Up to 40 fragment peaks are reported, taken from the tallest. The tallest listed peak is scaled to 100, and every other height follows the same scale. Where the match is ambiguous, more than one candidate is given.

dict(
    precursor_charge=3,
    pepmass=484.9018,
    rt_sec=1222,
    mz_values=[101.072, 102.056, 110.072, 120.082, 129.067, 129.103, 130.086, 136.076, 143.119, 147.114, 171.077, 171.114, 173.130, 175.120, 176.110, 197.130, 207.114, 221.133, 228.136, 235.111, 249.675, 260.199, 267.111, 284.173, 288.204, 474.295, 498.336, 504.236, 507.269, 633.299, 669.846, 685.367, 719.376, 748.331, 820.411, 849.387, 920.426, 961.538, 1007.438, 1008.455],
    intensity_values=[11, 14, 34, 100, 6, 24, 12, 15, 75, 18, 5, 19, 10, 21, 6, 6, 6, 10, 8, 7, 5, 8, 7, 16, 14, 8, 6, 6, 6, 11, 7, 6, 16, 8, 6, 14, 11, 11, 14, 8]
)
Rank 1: AVGAFSATDSFDHK, high
Modifications: none
Chemical formula: C64H93N17O22
Calculated monoisotopic mass: 1451.6681 Da
Mass error: +10.6 ppm
Bonds covered: 9 of 13
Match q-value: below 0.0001
From protein: Parvalbumin alpha (PVALB, P20472)
Organism: Homo sapiens
Order not fixed by the main ion series: A1-V2, A4-F5, S10-D12
Fragment ions:
101.072  internal GA-CO
110.072  imm(H)
120.082  imm(F)
129.067  internal GA
129.103  y1-H2O
130.086  y1-NH3
143.119  a2
147.114  y1
171.114  b2
228.136  b3
284.173  y2
504.236  y9^2
633.299  y5
748.331  y6
849.387  y7
920.426  y8
1007.438  y9

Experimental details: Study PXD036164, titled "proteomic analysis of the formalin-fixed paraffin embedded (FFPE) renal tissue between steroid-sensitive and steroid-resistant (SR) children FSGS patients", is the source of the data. Sample source (organism): Homo sapiens. The sample: material: kidney biopsy, formalin-fixed paraffin-embedded; clinical group: focal segmental glomerulosclerosis (children). Digestion: trypsin. Run on Q Exactive HF, fragmented with HCD.